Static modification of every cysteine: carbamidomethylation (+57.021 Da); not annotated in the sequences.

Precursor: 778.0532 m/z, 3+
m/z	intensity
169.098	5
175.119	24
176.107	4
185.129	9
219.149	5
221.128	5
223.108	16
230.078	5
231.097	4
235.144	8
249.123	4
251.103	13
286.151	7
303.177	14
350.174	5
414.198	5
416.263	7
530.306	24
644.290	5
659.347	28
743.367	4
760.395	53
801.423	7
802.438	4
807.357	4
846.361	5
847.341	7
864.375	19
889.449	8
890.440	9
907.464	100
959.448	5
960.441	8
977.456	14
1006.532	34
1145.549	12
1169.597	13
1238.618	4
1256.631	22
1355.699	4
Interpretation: LANDTEYGLVSYVFTENLQR
Reliability: 99%
Mods: none; Calculated mass: 2331.1383 Da; Precursor mass error: -0.2 ppm; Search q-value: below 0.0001; Source protein: NAD-dependent succinate-semialdehyde dehydrogenase (NMQ05_14295, A0ACD4B3R4); Residues: 411-430; Precursor neutral mass: 2331.138 Da
Annotated peaks: y1 = 175.119; b2 = 185.129; int. FT-CO = 221.128; int. SY-CO = 223.108; int. ND = 230.078; int. TE = 231.097; int. FT = 249.123; int. SY = 251.103; y2-NH3 = 286.151; y2 = 303.177; b4 = 414.198; y3 = 416.263; y4 = 530.306; b6 = 644.290; y5 = 659.347; y6-NH3 = 743.367; y6 = 760.395; b7 = 807.357; b8-H2O = 846.361; b8-NH3 = 847.341; b8 = 864.375; y7-H2O = 889.449; y7-NH3 = 890.440; y7 = 907.464; b9-H2O = 959.448; b9-NH3 = 960.441; b9 = 977.456; y8 = 1006.532; b11-H2O = 1145.549; y9 = 1169.597; y10-H2O = 1238.618; y10 = 1256.631; y11 = 1355.699

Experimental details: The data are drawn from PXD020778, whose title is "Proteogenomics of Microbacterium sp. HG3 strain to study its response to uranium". The sample was obtained from Microbacterium sp. Proteolytic enzyme: trypsin. The instrument in this experiment was Q Exactive HF.